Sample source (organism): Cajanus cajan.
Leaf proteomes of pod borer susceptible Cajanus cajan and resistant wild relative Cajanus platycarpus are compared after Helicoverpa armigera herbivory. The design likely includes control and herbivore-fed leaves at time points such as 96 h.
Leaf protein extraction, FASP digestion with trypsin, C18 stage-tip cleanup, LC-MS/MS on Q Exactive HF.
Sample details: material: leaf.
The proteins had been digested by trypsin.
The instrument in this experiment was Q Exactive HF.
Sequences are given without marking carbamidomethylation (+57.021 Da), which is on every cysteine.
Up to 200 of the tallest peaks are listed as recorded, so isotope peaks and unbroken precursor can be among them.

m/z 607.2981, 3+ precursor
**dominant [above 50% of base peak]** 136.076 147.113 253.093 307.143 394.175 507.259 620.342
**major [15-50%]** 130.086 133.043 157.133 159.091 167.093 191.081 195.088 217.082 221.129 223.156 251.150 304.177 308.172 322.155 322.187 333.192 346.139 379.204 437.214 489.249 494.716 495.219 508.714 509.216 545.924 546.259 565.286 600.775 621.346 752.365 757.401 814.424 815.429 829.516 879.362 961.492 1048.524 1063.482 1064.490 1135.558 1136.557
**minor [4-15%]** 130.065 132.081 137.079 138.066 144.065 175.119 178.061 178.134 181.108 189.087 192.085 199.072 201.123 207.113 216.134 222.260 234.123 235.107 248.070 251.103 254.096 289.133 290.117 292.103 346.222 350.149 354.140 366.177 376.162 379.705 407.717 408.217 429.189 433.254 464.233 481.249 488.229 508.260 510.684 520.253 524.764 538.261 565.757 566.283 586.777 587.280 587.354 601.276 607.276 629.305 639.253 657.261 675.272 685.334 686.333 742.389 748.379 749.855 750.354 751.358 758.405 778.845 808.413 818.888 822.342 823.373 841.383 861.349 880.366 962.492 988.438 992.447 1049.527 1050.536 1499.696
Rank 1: ALHDTFSSFGHILSCK
Est. probability: 99%
Mods: only the fixed ones
Explained intensity: 64%
Bond coverage: 14 of 15
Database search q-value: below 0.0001
Order not shown by the fragments: A1-L2
Ions assigned: 507.259 = y4, 394.175 = y3, 253.093 = internal HD, 620.342 = y5, 307.143 = y2, 147.113 = y1, 814.424 = y7, 130.086 = y1-NH3, 304.177 = b3-H2O, 157.133 = a2, 322.187 = b3, 251.150 = internal LH, 379.204 = y6²⁺, 195.088 = internal GH, 1135.558 = y10, 757.401 = y6, 308.172 = internal GHI, 437.214 = b4, 546.259 = y14³⁺ 13C, 961.492 = y8, 167.093 = internal GH-CO, 1063.482 = b10, 545.924 = y14³⁺, 600.775 = b11²⁺, 621.346 = y5 13C, 1048.524 = y9, 217.082 = internal DT, 1136.557 = y10 13C, 133.043 = imm. C(cam), 1064.490 = b10 13C, 223.156 = internal LH-CO, 815.429 = y7 13C, 489.249 = y4-H2O, 508.260 = y4 13C, 248.070 = internal SC, 354.140 = internal HDT, 1049.527 = y9 13C, 538.261 = b5, 758.405 = y6 13C, 601.276 = b11²⁺ 13C, 750.354 = y13²⁺ 13C, 524.764 = y9²⁺, 189.087 = internal DT-CO, 290.117 = y2-NH3, 407.717 = y7²⁺, 841.383 = b8-H2O, 254.096 = internal HD 13C, 289.133 = y2-H2O, 207.113 = internal FS-CO, 520.253 = b5-H2O, 379.705 = y6²⁺ 13C, 685.334 = b6, 408.217 = y7²⁺ 13C, 962.492 = y8 13C, 749.855 = y13²⁺, 235.107 = internal FS, 366.177 = internal LHD, 1050.536 = y9 13C2, 481.249 = y8²⁺, 376.162 = y3-H2O, 429.189 = internal SFGH, 201.123 = internal LS, 199.072 = internal DT-H2O